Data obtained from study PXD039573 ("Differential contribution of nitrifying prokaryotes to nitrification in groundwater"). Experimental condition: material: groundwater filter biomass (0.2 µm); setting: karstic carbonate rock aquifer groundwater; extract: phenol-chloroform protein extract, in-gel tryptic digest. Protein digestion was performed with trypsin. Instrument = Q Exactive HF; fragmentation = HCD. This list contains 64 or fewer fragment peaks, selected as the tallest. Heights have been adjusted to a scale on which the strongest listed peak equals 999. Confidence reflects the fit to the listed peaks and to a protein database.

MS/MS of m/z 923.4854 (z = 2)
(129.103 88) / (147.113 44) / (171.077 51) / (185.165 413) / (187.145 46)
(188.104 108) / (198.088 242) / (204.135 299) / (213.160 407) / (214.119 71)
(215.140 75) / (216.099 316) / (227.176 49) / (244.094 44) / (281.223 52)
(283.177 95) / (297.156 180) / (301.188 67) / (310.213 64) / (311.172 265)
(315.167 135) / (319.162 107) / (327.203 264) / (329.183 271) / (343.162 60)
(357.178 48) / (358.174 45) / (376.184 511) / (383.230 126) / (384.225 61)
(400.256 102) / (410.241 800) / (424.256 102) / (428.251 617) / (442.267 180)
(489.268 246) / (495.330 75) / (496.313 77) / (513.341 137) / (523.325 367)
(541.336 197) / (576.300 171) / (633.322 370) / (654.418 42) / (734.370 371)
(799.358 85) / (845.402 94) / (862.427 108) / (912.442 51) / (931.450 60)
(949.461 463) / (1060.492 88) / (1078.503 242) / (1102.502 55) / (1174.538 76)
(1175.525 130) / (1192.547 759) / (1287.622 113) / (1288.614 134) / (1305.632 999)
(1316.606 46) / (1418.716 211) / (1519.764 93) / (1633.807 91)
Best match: IVNTIINESQTGSIGDGK (secure, 99%)
PTMs: none
Calculated monoisotopic mass: 1844.9480 Da
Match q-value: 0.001
Order not shown by the fragments: I1-V2
Identified fragments: 129.103 -> y1-H2O; 147.113 -> y1; 185.165 -> a2; 187.145 -> internal TI-CO; 188.104 -> internal NT-CO; 198.088 -> internal NT-H2O; 204.135 -> y2; 213.160 -> b2; 214.119 -> internal VN; 215.140 -> internal TI; 216.099 -> internal NT; 227.176 -> internal II; 244.094 -> internal NE; 297.156 -> internal VNT-H2O; 311.172 -> internal NTI-H2O; 315.167 -> internal VNT; 319.162 -> y3; 327.203 -> b3; 329.183 -> internal NTI; 343.162 -> internal IGDG; 357.178 -> internal INE; 358.174 -> y4-H2O; 376.184 -> y4; 400.256 -> a4; 410.241 -> b4-H2O; 428.251 -> b4; 442.267 -> internal NTII; 489.268 -> y5; 513.341 -> a5; 523.325 -> b5-H2O; 541.336 -> b5; 576.300 -> y6; 633.322 -> y7; 654.418 -> b6; 734.370 -> y8; 845.402 -> y9-NH3; 862.427 -> y9; 931.450 -> y10-H2O; 949.461 -> y10; 1060.492 -> y11-H2O; 1078.503 -> y11; 1174.538 -> y12-H2O; 1175.525 -> y12-NH3; 1192.547 -> y12; 1287.622 -> y13-H2O; 1288.614 -> y13-NH3; 1305.632 -> y13; 1418.716 -> y14; 1519.764 -> y15; 1633.807 -> y16